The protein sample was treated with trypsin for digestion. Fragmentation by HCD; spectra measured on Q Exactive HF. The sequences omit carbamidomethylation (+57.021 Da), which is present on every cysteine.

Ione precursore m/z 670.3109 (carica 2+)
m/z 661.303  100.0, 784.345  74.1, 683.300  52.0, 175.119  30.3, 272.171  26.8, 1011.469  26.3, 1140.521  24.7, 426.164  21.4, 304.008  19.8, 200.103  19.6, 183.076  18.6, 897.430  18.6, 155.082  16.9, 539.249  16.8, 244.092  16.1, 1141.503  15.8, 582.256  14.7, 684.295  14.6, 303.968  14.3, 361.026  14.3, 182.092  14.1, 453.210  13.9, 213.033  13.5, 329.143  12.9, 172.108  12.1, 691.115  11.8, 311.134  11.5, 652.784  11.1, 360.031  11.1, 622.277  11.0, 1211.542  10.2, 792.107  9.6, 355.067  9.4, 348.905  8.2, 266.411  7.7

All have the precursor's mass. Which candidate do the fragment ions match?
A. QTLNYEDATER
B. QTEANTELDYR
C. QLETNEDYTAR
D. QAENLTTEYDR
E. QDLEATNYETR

Option D. Matched fragment ions of the b and y series: 2 for A, 3 for B, 2 for C, 11 for D and 3 for E.

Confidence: 0.99
Marked peaks: y1 at 175.119 | y3 at 453.210 | y4 at 582.256 | y5 at 683.300 | y6 at 784.345 | y7 at 897.430 | y8 at 1011.469 | y9 at 1140.521 | y10 at 1211.542 | b2 at 200.103 | b3 at 329.143 | b2-H2O at 182.092 | b2-NH3 at 183.076 | b3-H2O at 311.134 | b4-NH3 at 426.164 | b5-NH3 at 539.249 | a2 at 172.108 | prec-H2O^2 at 661.303 | int EN at 244.092